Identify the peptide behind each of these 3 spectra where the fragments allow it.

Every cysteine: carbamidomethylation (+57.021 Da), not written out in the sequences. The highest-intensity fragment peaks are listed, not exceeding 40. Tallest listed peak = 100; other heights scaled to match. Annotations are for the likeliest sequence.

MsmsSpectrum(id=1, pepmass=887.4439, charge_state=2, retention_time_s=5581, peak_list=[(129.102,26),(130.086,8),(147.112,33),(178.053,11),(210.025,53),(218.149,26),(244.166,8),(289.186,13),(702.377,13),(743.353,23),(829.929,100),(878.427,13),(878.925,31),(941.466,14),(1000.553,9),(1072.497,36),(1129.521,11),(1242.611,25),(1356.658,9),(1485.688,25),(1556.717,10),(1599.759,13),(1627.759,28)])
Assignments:
y1 +K	147.112
y2 +A	218.149
y3 +A	289.186
y7	702.377
y15²⁺	829.929
b8	941.466
b9 +M	1072.497
b10 +G	1129.521
b11 +L	1242.611
b12 +N	1356.658
b13 +E	1485.688
b13²⁺	743.353
b14 +A	1556.717
b15 +A	1627.759
y1-H2O	129.102
y1-NH3	130.086
p-H2O²⁺	878.427
p-NH3²⁺	878.925
Putative IDs:
1. DIREEGIQMGLNEAAK (prob. 99%)
Elemental formula: C73H124N22O27S
Intensity explained: 83%
Bond coverage: 9 of 15
Order not shown by the fragments: I2-Q8

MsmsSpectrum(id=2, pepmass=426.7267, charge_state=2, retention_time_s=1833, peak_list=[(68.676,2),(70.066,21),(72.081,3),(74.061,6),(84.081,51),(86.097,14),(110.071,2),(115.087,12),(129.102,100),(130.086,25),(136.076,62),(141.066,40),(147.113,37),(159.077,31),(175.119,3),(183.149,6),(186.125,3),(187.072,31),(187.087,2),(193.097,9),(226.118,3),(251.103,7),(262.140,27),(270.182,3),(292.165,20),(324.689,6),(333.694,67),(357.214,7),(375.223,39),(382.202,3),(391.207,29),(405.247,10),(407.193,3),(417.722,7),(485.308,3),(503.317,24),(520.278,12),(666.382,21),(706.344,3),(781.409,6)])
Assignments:
y1 +K	147.113
b2 +KY	292.165
b3 +D	407.193
b6 +EVA	706.344
y1-H2O	129.102
y1-NH3	130.086
p-H2O²⁺	417.722
immonium V	72.081
immonium K-NH3	84.081
immonium Y	136.076
Putative IDs:
1. KYDEVAK (prob. 40%)
2. another sequence or form (prob. 60%)

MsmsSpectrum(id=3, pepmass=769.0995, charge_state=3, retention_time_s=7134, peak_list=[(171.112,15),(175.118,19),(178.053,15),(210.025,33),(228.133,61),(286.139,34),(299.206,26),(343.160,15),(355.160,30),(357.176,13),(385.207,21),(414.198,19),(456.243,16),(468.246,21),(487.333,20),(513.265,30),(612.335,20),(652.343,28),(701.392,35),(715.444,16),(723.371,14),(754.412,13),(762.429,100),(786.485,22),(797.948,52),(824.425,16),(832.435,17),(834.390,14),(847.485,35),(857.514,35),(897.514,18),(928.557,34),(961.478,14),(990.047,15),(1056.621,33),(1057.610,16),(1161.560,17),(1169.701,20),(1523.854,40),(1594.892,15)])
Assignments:
y1 +R	175.118
y4 +LAK	487.333
y6 +LD	715.444
y7 +A	786.485
y8 +A	857.514
y9 +A	928.557
y10 +Q	1056.621
y11 +L	1169.701
y14 +PEQ	1523.854
y14²⁺	762.429
y15 +A	1594.892
y15²⁺	797.948
y16²⁺ +V	847.485
y19²⁺ +DAV	990.047
b3 +VGA	228.133
b6 +VDA	513.265
b7 +V	612.335
internal AV	171.112
internal AVD	286.139
internal GAVD	343.160
internal PEQ	355.160
internal AVDA	357.176
internal VDAV	385.207
internal PEQL	468.246
Putative IDs:
1. VGAVDAVVAPEQLQAAALDLAKR (prob. 99%)
Elemental formula: C101H173N29O32
Intensity explained: 70%
Bond coverage: 14 of 22
Order not shown by the fragments: V1-A3, D5-A6, P10-Q12, L18-D19, L20-K22
Likely also present: MPSAVGYQPTLAEEMGVLQER (3+, m/z 769.38): y6 701.392, y7 832.435, y8 961.478, y10 1161.560

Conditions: The analysed material came from Pseudomonas aeruginosa PAO1. The sample: strain: PAO1; material: cell lysate; medium: iron-starvation medium. Protein digestion was performed with trypsin. Instrument: Q Exactive.